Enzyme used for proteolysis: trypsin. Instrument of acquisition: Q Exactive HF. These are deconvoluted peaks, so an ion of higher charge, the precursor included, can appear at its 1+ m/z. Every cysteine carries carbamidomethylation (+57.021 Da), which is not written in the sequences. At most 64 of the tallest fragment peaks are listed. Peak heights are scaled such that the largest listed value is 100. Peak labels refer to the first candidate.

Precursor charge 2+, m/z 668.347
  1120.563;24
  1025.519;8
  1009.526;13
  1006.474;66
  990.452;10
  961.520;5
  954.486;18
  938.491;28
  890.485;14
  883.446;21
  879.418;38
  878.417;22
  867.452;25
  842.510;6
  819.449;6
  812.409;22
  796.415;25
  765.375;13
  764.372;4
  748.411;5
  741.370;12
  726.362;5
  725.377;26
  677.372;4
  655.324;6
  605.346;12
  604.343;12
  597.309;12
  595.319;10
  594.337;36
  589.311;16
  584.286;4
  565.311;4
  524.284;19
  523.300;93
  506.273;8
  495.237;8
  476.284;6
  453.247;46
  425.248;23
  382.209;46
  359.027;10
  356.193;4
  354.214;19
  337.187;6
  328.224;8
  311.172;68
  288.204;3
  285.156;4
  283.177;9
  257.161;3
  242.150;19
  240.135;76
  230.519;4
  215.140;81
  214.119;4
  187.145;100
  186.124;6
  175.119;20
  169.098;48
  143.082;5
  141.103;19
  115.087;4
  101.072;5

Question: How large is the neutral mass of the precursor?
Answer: The m/z less the proton mass (1.00728), all multiplied by 2, is 1334.679 Da.

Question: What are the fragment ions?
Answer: a2 115.087, internal AP-CO 141.103, b2 143.082, internal AP 169.098, y1 175.119, internal AAA 214.119, b3 240.135, a4 283.177, internal AAAA 285.156, b4 311.172, a5 354.214, b5 382.209, a6 425.248, b6 453.247, b7-H2O 506.273, y5 523.300, b7 524.284, y13-CH4SO^2+ 565.311, y6 594.337, b8 595.319, y13^2+ 597.309, y7-CH4SO 677.372, y7 741.370, y8-CH4SO 748.411, y8 812.409, y9-CH4SO 819.449, y9 883.446, y10-CH4SO 890.485, y10 954.486, y11-CH4SO 961.520, y11 1025.519

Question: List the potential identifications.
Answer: AAPAAAAAM[Oxidation]APPGPR
How sure: 0.99

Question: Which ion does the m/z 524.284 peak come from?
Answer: It is b7 at m/z 524.284: the first 7 residues (AAPAAAA), charge 1+.

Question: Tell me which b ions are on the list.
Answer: b2, b3, b4, b5, b6, b7 and b8.

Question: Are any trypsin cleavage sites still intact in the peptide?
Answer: Zero.

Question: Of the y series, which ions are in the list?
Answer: y1, y5, y6, y7, y8, y9, y10, y11 and y13.